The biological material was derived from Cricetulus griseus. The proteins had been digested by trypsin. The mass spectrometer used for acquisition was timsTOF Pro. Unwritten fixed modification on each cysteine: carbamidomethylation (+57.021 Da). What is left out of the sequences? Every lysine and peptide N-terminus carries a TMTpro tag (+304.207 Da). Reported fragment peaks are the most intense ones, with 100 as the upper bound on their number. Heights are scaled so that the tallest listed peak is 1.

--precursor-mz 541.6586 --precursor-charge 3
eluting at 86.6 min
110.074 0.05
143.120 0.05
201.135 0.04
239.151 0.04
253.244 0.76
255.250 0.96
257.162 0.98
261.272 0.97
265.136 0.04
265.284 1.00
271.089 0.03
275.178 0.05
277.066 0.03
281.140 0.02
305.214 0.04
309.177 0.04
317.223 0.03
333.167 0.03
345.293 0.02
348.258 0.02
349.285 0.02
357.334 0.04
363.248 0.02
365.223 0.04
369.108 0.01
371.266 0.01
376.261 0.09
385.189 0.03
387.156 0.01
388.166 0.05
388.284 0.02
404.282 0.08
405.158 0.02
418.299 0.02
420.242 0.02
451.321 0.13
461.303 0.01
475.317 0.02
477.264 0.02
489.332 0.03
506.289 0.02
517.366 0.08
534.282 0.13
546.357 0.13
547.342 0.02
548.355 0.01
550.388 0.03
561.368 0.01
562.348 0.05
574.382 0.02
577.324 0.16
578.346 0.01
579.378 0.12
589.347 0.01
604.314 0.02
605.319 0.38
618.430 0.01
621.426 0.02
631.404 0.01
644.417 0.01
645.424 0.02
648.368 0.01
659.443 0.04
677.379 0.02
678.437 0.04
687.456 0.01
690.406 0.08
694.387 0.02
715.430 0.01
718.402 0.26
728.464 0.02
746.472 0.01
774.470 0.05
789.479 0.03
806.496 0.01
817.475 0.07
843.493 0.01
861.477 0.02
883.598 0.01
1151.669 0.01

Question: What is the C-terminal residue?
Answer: The residue is lysine (K).

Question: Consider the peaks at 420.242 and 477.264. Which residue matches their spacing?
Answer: Delta = 57.022; match: glycine (G) (residue mass 57.021).

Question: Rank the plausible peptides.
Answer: DGGALVQVQK
Match confidence: 99%
Next best: none in contention

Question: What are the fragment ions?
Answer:
y1: 451.32
y2: 579.38
y3: 678.44
y4: 806.50
b1: 420.24
b2: 477.26
b3: 534.28
b4: 605.32
b5: 718.40
b6: 817.48
y2-H2O: 561.37
y2-NH3: 562.35
y4-NH3: 789.48
a3: 506.29
a4: 577.32
a5: 690.41
whole tag: 305.21

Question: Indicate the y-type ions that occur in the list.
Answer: y1, y2, y3 and y4.